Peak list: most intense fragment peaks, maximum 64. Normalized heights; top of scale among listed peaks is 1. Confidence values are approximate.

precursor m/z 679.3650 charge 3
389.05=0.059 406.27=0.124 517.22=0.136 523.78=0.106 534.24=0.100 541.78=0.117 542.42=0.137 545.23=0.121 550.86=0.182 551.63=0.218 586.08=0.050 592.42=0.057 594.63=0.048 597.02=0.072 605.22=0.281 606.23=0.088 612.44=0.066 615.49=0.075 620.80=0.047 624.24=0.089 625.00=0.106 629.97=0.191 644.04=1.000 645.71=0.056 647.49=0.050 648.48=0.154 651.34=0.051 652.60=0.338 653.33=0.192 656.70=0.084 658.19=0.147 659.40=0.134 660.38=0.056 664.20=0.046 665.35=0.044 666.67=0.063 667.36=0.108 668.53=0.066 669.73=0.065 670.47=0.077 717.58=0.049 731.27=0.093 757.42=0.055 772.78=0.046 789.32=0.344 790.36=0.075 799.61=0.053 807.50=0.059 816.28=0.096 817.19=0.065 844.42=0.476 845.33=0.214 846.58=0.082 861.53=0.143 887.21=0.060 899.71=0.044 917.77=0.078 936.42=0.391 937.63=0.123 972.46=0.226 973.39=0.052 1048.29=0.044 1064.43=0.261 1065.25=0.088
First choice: RGMTVEGLKQFIAAQGSSR [99%]
Modifications: none | Error: +4.8 ppm | Intensity explained: 43% | Bonds covered: 9 of 18 | From protein: Bifunctional glutamate/proline--tRNA ligase (EPRS1, P07814) | Species: Homo sapiens | Observed mass: 2035.073 Da
What each peak is:
406.27 → y4
517.22 → y5-NH3 or a5
523.78 → y10-H2O++
534.24 → y5
541.78 → b10-H2O++
545.23 → b5
550.86 → b10++
605.22 → y6
606.23 → y6 iso1
624.24 → b11++
653.33 → y12++
731.27 → b7
789.32 → y8
790.36 → y8 iso1
844.42 → b8 or b16++
846.58 → y16++
936.42 → y9
972.46 → b9
973.39 → b9 iso1
1064.43 → y10
1065.25 → y10 iso1

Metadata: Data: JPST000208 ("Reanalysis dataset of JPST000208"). Sample: Homo sapiens. Conditions of this sample: material: cultured cells; health: colorectal cancer; mixed cell lines: SW480 (non-metastatic) and SW620 (metastatic). Digestion was done with trypsin. Which instrument? LTQ Orbitrap Velos. Fragments were measured at unit resolution, so match them within 0.5 m/z.